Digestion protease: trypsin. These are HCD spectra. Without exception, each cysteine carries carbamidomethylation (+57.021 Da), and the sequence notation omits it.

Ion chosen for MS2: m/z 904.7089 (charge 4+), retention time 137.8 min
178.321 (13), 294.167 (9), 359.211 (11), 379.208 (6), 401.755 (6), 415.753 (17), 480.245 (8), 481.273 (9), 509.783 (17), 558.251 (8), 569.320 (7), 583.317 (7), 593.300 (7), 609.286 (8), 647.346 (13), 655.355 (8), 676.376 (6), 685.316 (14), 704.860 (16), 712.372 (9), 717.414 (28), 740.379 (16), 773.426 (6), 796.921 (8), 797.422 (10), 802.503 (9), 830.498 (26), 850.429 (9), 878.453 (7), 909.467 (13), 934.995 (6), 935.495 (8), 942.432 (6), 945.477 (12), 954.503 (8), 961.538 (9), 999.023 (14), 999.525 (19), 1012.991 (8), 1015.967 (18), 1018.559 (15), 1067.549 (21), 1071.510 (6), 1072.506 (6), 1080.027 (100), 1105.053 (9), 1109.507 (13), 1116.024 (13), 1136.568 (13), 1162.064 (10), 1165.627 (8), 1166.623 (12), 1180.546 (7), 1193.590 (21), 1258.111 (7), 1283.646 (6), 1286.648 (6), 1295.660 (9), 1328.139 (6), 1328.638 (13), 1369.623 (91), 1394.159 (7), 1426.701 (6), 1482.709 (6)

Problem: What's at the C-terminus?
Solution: Residue: lysine (K).

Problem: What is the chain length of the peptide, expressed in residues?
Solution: The peptide has 33 residues.

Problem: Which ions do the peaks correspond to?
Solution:
- 480.245: y4
- 609.286: y5 +E
- 850.429: y8 +AAV
- 1109.507: y11 +GSD
- 1369.623: y13 +PY
- 685.316: y13++
- 1482.709: y14 +I
- 1162.064: y21++
- 1328.139: y24++ +GFQ
- 294.167: b2 +HR
- 717.414: b7
- 359.211: b7++
- 830.498: b8 +I
- 415.753: b8++
- 961.538: b9 +M
- 481.273: b9++
- 1018.559: b10 +G
- 509.783: b10++
- 1165.627: b11 +F
- 583.317: b11++
- 647.346: b12++ +Q
- 704.860: b13++ +D
- 740.379: b14++ +A
- 796.921: b15++ +L
- 878.453: b16++ +Y
- 934.995: b17++ +L
- 999.023: b18++ +Q
- 1067.549: b19++ +H
- 802.503: a8
- 379.208: internal LQH
- 797.422: b15++ 13C
- 935.495: b17++ 13C
- 999.525: b18++ 13C
- 1328.638: y24++ 13C

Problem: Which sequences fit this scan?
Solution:
  HRPVGLGIMGFQDALYLQHIPYGSDAAVEFADK (high)

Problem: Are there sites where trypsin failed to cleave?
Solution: Count: 0.

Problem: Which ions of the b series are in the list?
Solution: b2, b7, b8, b9, b10, b11, b12, b13, b14, b15, b16, b17, b18 and b19.

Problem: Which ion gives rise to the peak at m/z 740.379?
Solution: m/z 740.379 is b14++: the first 14 residues (HRPVGLGIMGFQDA), charge 2+.

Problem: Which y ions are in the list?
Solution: y4, y5, y8, y11, y13, y14, y21 and y24.